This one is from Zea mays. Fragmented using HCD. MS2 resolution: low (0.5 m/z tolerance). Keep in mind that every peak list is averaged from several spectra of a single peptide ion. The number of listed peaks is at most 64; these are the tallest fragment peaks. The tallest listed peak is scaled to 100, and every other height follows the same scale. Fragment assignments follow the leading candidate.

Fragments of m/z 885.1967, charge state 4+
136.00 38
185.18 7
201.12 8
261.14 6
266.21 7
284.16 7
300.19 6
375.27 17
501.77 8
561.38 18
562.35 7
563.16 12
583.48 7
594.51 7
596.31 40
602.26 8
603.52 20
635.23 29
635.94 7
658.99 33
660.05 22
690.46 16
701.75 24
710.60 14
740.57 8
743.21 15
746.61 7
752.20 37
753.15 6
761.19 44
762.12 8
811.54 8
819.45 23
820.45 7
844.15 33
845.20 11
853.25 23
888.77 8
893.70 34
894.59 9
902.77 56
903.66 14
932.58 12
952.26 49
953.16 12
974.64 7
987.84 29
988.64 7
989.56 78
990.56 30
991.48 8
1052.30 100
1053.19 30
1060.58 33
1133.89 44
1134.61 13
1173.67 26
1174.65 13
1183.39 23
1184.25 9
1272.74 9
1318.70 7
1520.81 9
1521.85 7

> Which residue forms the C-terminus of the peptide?
Lysine (K).

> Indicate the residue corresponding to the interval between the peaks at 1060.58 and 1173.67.
The observed gap, 113.09, agrees with the residue mass of leucine or isoleucine (L/I), 113.08.

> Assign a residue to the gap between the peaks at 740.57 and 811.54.
Measured gap 70.97 versus residue mass 71.04: a match to alanine (A).

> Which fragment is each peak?
y2 261.14 | y3 375.27 | y4 561.38 | y4 iso1 562.35 | b17(3+) 602.26 | b11(2+) or b5 603.52 | b18(3+) 635.23 | b19(3+) 658.99 | y5 690.46 | b13(2+) 710.60 | b6 740.57 | b14(2+) 761.19 | b7 811.54 | y6 819.45 | y6 iso1 820.45 | b16-H2O(2+) 844.15 | b16(2+) 853.25 | b17-H2O(2+) 893.70 | b17(2+) 902.77 | y7 932.58 | b18(2+) 952.26 | b8 974.64 | b19(2+) 987.84 | y8 989.56 | y8 iso1 990.56 | b20(2+) 1052.30 | y9 1060.58 | b21(2+) 1133.89 | y10 1173.67 | y10 iso1 1174.65 | b22(2+) 1183.39 | y11 1272.74 | b12 1318.70 | b14 1520.81 | b14 iso1 1521.85

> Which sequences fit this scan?
#1 IRDFAHAYSSGITTPSVVAEYVIAGIEEWNNK	99%

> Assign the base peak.
You are looking at b20(2+) at m/z 1052.30, which corresponds to the first 20 residues (IRDFAHAYSSGITTPSVVAE), charge 2+.

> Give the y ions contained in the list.
y2, y3, y4, y5, y6, y7, y8, y9, y10 and y11.

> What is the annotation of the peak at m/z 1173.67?
mz=1173.67; ion=y10; description=the last 10 residues (IAGIEEWNNK), charge 1+